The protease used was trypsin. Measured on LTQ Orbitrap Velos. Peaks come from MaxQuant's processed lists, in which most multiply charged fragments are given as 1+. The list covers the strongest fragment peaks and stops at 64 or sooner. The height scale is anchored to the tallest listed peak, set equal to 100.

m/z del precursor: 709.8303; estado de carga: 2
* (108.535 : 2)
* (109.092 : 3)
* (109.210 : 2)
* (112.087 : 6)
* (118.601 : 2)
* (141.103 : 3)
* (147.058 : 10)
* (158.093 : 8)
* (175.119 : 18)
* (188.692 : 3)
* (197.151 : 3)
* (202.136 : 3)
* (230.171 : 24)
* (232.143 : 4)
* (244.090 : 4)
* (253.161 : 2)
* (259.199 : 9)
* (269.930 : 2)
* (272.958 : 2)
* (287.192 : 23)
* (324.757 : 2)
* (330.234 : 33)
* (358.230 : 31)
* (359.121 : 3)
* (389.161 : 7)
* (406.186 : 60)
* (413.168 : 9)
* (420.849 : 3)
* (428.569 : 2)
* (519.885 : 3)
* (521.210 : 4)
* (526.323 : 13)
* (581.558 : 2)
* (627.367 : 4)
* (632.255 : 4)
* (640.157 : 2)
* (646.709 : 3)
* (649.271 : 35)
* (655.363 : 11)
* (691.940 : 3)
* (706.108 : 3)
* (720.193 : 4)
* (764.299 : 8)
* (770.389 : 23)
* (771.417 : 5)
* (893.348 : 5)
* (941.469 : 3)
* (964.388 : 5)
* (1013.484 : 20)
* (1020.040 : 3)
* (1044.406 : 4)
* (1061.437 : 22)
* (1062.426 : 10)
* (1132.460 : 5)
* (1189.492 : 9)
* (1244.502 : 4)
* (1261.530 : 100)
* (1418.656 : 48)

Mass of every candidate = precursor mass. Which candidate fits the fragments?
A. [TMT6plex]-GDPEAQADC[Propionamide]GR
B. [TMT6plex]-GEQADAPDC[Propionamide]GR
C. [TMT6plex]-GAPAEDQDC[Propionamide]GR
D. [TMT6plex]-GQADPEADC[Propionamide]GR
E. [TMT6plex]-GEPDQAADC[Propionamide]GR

Option C. The b and y ion matches total 7 for A, 7 for B, 16 for C, 7 for D and 7 for E.

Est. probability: 99%
Explained peaks: {"112.087": "imm R-NH3", "158.093": "y1-NH3+", "175.119": "y1+", "230.171": "whole tag", "232.143": "y2+", "259.199": "a1+", "287.192": "b1+", "330.234": "a2+", "358.230": "b2+", "359.121": "internal-DQD", "389.161": "y3-NH3+", "406.186": "y3+", "413.168": "internal-PAED", "521.210": "y4+", "526.323": "b4+", "627.367": "a5+", "632.255": "y5-NH3+", "649.271": "y5+", "655.363": "b5+", "764.299": "y6+", "770.389": "b6+", "893.348": "y7+", "964.388": "y8+", "1013.484": "b8+", "1044.406": "y9-NH3+", "1061.437": "y9+", "1132.460": "y10+", "1418.656": "precursor+"}